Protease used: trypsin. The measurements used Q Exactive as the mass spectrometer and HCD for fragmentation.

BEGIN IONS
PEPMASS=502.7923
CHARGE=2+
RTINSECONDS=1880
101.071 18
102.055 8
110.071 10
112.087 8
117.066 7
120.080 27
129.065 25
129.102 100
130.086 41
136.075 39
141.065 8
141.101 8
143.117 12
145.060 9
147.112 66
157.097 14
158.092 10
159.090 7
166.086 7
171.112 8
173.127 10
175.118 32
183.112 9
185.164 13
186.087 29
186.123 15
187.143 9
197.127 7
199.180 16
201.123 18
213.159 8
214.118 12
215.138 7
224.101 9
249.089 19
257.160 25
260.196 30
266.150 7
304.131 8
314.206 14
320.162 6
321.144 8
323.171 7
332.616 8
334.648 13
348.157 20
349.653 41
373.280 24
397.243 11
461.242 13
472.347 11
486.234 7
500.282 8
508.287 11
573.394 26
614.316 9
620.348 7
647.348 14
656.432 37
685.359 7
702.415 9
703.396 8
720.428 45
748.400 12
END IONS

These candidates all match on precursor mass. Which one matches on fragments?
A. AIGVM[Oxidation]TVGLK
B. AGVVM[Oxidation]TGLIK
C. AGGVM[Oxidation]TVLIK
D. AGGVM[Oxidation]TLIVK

Best fit: C
The counts of b and y ions that match are 2 for A, 4 for B, 8 for C and 6 for D.

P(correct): 99%
Identified fragments:
147.112  y1
260.196  y2
373.280  y3
472.347  y4
573.394  y5
720.428  y6
129.065  b2
186.087  b3
129.102  y1-H2O
130.086  y1-NH3
656.432  y6-CH4SO
702.415  y6-H2O
703.396  y6-NH3
101.071  a2
158.092  a3
214.118  internal GGV
304.131  internal GVM[Oxidation]
314.206  internal TVL
348.157  internal VM[Oxidation]T
461.242  internal M[Oxidation]TVL